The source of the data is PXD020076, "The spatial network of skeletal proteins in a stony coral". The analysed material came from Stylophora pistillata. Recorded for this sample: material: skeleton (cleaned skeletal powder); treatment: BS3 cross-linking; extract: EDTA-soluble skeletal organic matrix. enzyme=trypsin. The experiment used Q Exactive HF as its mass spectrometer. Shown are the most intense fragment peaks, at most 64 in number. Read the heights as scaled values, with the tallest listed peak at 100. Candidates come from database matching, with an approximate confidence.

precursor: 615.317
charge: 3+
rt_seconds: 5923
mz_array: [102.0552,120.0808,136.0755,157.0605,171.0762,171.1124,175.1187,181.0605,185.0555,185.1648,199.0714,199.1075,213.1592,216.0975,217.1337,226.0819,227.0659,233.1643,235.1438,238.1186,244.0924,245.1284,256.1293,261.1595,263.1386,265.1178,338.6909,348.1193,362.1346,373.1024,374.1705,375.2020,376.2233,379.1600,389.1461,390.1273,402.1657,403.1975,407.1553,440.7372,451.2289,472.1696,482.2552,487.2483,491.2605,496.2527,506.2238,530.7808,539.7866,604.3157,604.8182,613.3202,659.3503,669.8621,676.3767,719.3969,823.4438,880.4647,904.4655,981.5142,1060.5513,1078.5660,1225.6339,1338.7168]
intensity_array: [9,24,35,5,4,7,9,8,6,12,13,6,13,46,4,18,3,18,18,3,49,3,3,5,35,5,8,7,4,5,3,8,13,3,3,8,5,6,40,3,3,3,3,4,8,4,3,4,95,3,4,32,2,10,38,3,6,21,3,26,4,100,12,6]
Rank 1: NEYVLFPTGFPKFER
Confidence: 0.99
PTMs: none
Molecular formula: C89H126N20O23
Theoretical neutral mass: 1842.9305 Da
Intensity explained: 90%
Backbone bonds with an ion: 11 of 14
Species: Stylophora pistillata
Observed mass: 1842.929 Da
Assigned peaks: y9 = 1078.5660; y9++ = 539.7866; b2 = 244.0924; a2 = 216.0975; b3 = 407.1553; y5 = 676.3767; imm Y = 136.0755; internal YV = 263.1386; y10++ = 613.3202; y8 = 981.5142; imm F = 120.0808; y7 = 880.4647; internal LF-CO = 233.1643; b2-H2O = 226.0819; internal YV-CO = 235.1438; internal VL = 213.1592; internal YVL = 376.2233; y10 = 1225.6339; internal VL-CO = 185.1648; y11++ = 669.8621; imm E = 102.0552; y1 = 175.1187; b3-NH3 = 390.1273; y8++ = 491.2605; y5++ = 338.6909; internal PT-CO = 171.1124; y6 = 823.4438; internal FPTG = 403.1975; internal PT = 199.1075; y11 = 1338.7168; internal LF = 261.1595; y9-H2O++ = 530.7808; y9-H2O = 1060.5513; y10-H2O++ M+1 = 604.8182; internal FP-CO = 217.1337; y12++ = 719.3969; b4 = 506.2238; y8-H2O++ = 482.2552; internal PTG = 256.1293; b2-NH3 = 227.0659; a3 = 379.1600; y10-H2O++ = 604.3157; y3 = 451.2289; y7++ = 440.7372; b3-H2O = 389.1461; internal PTG-H2O = 238.1186; internal FP = 245.1284; y5-NH3 = 659.3503